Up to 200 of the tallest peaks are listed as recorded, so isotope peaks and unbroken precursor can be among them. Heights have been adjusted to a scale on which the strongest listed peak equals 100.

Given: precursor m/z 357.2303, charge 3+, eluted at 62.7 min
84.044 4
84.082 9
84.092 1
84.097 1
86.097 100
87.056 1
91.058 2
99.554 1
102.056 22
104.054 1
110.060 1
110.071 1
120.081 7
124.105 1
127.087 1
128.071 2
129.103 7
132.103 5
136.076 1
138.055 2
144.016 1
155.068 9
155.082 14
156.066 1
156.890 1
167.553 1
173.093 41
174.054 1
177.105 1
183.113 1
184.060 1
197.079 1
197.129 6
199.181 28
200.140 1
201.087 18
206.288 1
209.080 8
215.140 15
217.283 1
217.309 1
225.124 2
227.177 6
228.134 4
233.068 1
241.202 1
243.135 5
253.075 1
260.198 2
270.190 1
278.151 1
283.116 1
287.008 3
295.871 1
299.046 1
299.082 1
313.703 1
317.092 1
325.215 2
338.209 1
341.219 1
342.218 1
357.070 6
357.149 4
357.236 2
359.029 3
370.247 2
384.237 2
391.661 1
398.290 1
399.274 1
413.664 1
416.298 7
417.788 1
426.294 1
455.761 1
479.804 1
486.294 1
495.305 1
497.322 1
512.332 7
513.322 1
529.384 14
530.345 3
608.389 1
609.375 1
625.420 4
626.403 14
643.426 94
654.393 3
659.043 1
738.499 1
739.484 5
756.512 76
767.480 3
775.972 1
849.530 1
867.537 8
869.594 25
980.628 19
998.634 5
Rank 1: AELLNLRKI
Estimated probability: 99%
Formula: C48H88N14O13; Monoisotopic mass: 1068.6655 Da; Explained intensity: 80%; Bond coverage: 8 of 8; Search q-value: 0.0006; Source protein: Transketolase (TKT, P29401); Location: 95-103
Fragment ions:
imm E-H2O 84.044
imm K-NH3 84.082
imm L/I 86.097
imm N 87.056
imm E 102.056
y(1) 132.103
a(2) 173.093
int. LL-CO 199.181
y(3)-NH3 2+ 200.140
b(2) 201.087
int. EL-CO 215.140
int. EL-H2O 225.124
int. LL 227.177
int. LN 228.134
int. EL 243.135
y(2) 260.198
y(5)-NH3 2+ 313.703
int. LLN 341.219
int. LLN isotope 342.218
y(6)-NH3 2+ 370.247
int. NLR 384.237
y(3)-H2O 398.290
y(3)-NH3 399.274
y(3) 416.298
int. LNLR 497.322
int. NLRK 512.332
y(4) 529.384
y(5)-NH3 626.403
y(5) 643.426
y(6)-NH3 739.484
y(6) 756.512
y(7) 869.594
y(8)-H2O 980.628
y(8) 998.634

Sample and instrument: The specimen is from Homo sapiens. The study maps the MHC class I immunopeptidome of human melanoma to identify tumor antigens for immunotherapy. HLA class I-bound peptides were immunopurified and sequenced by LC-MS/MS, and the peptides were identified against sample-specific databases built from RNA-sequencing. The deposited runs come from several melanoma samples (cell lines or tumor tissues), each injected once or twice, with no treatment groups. Conditions of this sample: extract: MHC class I immunoprecipitated peptides. The peptides were analyzed without enzymatic digestion. For these measurements the instrument was orbitrap.